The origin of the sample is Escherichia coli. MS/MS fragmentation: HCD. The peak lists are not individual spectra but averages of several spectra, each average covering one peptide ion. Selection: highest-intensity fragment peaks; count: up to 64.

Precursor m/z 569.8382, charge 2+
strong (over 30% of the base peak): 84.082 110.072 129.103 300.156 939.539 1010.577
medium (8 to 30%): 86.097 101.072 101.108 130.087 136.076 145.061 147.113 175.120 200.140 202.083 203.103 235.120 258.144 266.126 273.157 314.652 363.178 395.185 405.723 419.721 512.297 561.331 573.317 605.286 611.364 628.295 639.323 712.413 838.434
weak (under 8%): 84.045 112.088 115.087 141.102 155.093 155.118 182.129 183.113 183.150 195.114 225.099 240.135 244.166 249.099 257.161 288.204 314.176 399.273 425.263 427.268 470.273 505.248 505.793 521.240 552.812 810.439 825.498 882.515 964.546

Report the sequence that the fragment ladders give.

The neutral mass is 1137.662 Da for the 2+ precursor at m/z 569.8382.

y series | from C-terminus | start H2O + H+ (19.018):
y1 175.120: +156.102 = R
y2 288.204: +113.084 = L/I
y3 425.263: +137.059 = H
y4 512.297: +87.034 = S
y5 611.364: +99.067 = V
y6 712.413: +101.049 = T
y7 825.498: +113.085 = L/I
y8 882.515: +57.017 = G
y9 939.539: +57.024 = G
y10 1010.577: +71.038 = A
From the last y ion to the whole peptide (MH+): 128.09 = K

Reading from the N-terminal end, the b series starts at a proton (1.007):
b2 200.140: +199.133 = perhaps A + K (order unknown)
b3 257.161: +57.021 = G
b5 427.268: +170.107 = perhaps A + V, or G + L/I (order unknown)

Matched peptide: KAGGLTVSHLR. Calculated mass: 1137.662 Da. The ladders do not distinguish L from I.

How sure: very high
Fragment matches:
m/z 84.082: Imm-K-NH3
m/z 86.097: Imm-L/I
m/z 101.108: a1
m/z 110.072: Imm-H
m/z 112.088: Imm-R-NH3
m/z 175.120: y1
m/z 182.129: b2-H2O
m/z 183.113: b2-NH3
m/z 200.140: b2
m/z 240.135: b3-NH3
m/z 257.161: b3
m/z 288.204: y2
m/z 399.273: a5
m/z 425.263: y3
m/z 427.268: b5
m/z 470.273: y9 2+
m/z 505.793: y10 2+
m/z 512.297: y4
m/z 561.331: precursor-NH3 2+
m/z 611.364: y5
m/z 712.413: y6
m/z 825.498: y7
m/z 882.515: y8
m/z 939.539: y9
m/z 1010.577: y10